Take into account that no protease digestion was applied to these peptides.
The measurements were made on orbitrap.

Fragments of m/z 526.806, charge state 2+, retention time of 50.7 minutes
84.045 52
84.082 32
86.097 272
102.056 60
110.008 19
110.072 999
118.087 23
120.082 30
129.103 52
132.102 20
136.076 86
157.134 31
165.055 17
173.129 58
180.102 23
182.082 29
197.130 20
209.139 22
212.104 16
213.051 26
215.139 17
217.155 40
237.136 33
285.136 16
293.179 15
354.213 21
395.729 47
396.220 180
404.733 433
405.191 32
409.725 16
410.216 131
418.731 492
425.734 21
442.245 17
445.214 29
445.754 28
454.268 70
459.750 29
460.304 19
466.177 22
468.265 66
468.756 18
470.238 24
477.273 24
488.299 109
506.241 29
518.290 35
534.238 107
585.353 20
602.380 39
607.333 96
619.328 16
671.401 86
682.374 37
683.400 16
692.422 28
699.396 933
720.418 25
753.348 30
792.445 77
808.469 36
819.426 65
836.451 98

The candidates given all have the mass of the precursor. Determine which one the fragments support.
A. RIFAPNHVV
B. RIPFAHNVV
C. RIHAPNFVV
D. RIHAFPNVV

Option A. b and y ions with a match: 9 for A, 7 for B, 5 for C and 5 for D.

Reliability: 99%
Fragment annotation: 86.097 Imm-L/I; 110.072 Imm-H; 118.087 y1+; 120.082 Imm-F; 209.139 HV-CO internal; 212.104 PN internal; 217.155 y2+; 237.136 HV internal; 293.179 b5++; 354.213 y3+; 409.725 b7-H2O++; 410.216 b7-NH3++; 418.731 b7++; 459.750 b8-NH3++; 460.304 a4+; 488.299 b4+; 518.290 precursor-NH3++; 585.353 b5+; 619.328 y6-NH3+; 671.401 a6+; 682.374 b6-NH3+; 699.396 b6+; 819.426 b7-NH3+; 836.451 b7+